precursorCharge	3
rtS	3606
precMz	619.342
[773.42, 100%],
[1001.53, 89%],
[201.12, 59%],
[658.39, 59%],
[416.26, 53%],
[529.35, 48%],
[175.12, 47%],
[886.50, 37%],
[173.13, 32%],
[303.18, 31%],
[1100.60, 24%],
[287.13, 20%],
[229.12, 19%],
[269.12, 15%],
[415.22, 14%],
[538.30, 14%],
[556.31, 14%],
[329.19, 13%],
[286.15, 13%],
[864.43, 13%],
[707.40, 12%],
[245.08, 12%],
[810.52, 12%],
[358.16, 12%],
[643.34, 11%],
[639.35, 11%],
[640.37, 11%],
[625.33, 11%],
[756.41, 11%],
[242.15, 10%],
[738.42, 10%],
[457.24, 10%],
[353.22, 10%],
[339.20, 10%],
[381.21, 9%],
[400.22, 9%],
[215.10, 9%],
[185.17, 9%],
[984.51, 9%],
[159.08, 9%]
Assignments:
y1 +R: 175.12
y2 +Q: 303.18
y3 +L: 416.26
y4 +L: 529.35
y5 +E: 658.39
y6 +D: 773.42
y7 +L: 886.50
y8 +D: 1001.53
y9 +V: 1100.60
b2 +AS: 159.08
b3 +Q: 287.13
b4 +L: 400.22
b6 +GV: 556.31
b7 +S: 643.34
y2-NH3: 286.15
y5-H2O: 640.37
b3-H2O: 269.12
b6-H2O: 538.30
b7-H2O: 625.33
b8-H2O: 738.42
int SL-CO: 173.13
int SL: 201.12
int VD: 215.10
int DL: 229.12
int QL: 242.15
int DE: 245.08
int LDE: 358.16
int SLVD: 415.22
Possible peptides: {"ASQLGVSLVDLDELLQR": "99%"}
Chemical formula: C80H138N22O28
Calculated mass: 1855.0051 Da
Share of listed intensity explained: 86%
Protein: D-3-phosphoglycerate dehydrogenase (serA, Q0RDI9)
Neutral mass: 1855.004 Da

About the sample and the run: Species sampled: Frankia alni ACN14a. Experimental condition: strain: ACN14a. Protease used: trypsin. Acquired on Q Exactive.